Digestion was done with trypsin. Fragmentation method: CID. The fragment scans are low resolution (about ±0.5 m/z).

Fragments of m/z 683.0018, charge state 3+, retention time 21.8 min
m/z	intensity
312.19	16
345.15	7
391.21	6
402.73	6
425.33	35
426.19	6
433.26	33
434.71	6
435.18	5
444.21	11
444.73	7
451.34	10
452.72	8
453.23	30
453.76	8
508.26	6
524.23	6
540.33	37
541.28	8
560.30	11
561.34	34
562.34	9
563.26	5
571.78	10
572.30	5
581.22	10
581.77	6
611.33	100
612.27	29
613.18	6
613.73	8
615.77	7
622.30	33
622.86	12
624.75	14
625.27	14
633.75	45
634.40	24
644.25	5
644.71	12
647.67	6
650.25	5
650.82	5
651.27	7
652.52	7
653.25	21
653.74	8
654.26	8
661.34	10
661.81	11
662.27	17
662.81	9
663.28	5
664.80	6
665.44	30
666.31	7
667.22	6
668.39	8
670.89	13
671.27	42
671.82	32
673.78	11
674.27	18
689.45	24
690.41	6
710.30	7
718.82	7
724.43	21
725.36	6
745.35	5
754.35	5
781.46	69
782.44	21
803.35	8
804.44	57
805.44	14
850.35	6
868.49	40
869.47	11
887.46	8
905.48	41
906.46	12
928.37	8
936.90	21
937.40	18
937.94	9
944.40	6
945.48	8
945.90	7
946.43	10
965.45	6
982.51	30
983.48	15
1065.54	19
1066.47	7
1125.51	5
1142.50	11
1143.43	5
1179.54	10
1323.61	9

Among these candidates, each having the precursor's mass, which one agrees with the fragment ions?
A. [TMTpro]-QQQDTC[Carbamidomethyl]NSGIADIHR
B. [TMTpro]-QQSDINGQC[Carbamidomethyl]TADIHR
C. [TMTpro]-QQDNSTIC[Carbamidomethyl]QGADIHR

A - [TMTpro]-QQQDTC[Carbamidomethyl]NSGIADIHR.

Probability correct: 99%
Peak identities: 312.19 y2; 425.33 y3; 540.33 y4; 611.33 y5; 724.43 y6; 781.46 y7; 391.21 y7(2+); 434.71 y8(2+); 982.51 y9; 1142.50 y10; 571.78 y10(2+); 622.30 y11(2+); 433.26 b1; 561.34 b2; 689.45 b3; 804.44 b4; 905.48 b5; 1065.54 b6; 1179.54 b7; 633.75 b8(2+); 1323.61 b9; 662.27 b9(2+); 718.82 b10(2+); 754.35 b11(2+); 936.90 b14(2+); 1125.51 y10-17; 670.89 y12-18(2+); 887.46 b5-18; 745.35 b11-18(2+); 661.34 a3; 453.23 b5(2+) or y12(3+); 868.49 y8 or b13(2+); 426.19 y3 M+1; 541.28 y4 M+1; 562.34 b2 M+1; 612.27 y5 M+1; 690.41 b3 M+1; 725.36 y6 M+1; 782.44 y7 M+1; 805.44 b4 M+1; 906.46 b5 M+1; 983.48 y9 M+1; 1066.47 b6 M+1; 1143.43 y10 M+1